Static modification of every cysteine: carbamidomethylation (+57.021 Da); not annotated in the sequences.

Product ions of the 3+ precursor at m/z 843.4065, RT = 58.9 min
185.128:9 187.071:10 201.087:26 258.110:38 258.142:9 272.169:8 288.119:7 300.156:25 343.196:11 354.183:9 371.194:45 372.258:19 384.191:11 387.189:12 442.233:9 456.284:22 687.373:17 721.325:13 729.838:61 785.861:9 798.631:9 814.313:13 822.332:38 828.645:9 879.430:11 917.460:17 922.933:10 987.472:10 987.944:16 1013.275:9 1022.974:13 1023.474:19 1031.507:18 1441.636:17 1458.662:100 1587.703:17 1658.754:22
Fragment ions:
185.128,internal-AL
187.071,internal-GE
201.087,internal-EA
258.110,internal-GEA
288.119,internal-AES
300.156,b3
343.196,a4
371.194,b4
372.258,y3
387.189,internal-AESV
687.373,y6
721.325,y13-NH3++
729.838,y13++
785.861,y14-NH3++
879.430,y16++
917.460,y8
922.933,y17++
1022.974,y19++
1023.474,y19++ isotope
1031.507,y9
1441.636,y13-NH3
1458.662,y13
1587.703,y14
1658.754,y15
Peptide matches:
#1 LGEALAESVAEPSNENTEGEEPKK, confident
Modified residues: none
Formula: C105H170N28O44
Precursor mass error: +2.0 ppm
Cleavages seen: 12 of 23
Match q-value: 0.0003
Protein's organism: Ramazzottius varieornatus
Observed mass: 2527.198 Da
Residues the ladder does not order: L1-E3, A6-E7, P12-E15, T17-E18, G19-E21, P22-K24

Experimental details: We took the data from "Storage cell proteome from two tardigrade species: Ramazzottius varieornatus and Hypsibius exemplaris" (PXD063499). The study's record names Ramazzottius varieornatus and Hypsibius exemplaris. The sample: material: storage cells; treatment: starved 48 h. The proteins had been digested by trypsin. Recorded with HCD fragmentation (instrument: Orbitrap Exploris 480).